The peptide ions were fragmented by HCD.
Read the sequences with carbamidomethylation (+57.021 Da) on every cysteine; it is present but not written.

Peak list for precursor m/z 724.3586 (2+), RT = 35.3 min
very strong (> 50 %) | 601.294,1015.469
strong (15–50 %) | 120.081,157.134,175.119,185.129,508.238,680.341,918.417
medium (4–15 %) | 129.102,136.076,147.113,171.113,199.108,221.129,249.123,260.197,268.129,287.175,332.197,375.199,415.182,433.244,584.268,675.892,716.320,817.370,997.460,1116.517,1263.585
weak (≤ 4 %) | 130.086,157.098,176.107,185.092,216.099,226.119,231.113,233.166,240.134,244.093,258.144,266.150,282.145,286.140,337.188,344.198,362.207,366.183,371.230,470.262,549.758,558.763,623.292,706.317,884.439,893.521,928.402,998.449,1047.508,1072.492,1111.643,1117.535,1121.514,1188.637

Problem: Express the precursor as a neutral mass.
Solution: The expression (m/z − 1.00728) × 2 evaluates to 1446.703 Da.

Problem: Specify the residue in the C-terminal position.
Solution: R (arginine).

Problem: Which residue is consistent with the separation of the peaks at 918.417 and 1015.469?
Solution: The interval measures 97.052 and matches proline (P), residue mass 97.053.

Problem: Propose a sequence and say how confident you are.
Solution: ALFTPTTDPEAER 0.99

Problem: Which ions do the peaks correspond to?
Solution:
* 120.08 = immonium F
* 157.13 = a2
* 171.11 = internal TP-CO
* 175.12 = y1
* 185.13 = b2
* 199.11 = internal TP
* 221.13 = internal FT-CO
* 231.11 = internal FT-H2O
* 249.12 = internal FT
* 332.20 = b3
* 344.20 = internal LFT-H2O
* 362.21 = internal LFT
* 375.20 = y3
* 415.18 = internal PTTD
* 433.24 = b4
* 508.24 = y9 2+
* 549.76 = y10-H2O 2+
* 558.76 = y10 2+
* 584.27 = y5-NH3
* 601.29 = y5
* 623.29 = y11-H2O 2+
* 716.32 = y6
* 817.37 = y7
* 918.42 = y8
* 997.46 = y9-H2O
* 998.45 = y9-NH3
* 1015.47 = y9
* 1116.52 = y10
* 1263.59 = y11

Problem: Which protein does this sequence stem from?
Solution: Intermembrane lipid transfer protein VPS13C (VPS13C, Q709C8), residues 3282 to 3294.

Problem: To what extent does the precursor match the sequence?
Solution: Since the calculated m/z is 724.3568, the error works out to +2.5 ppm.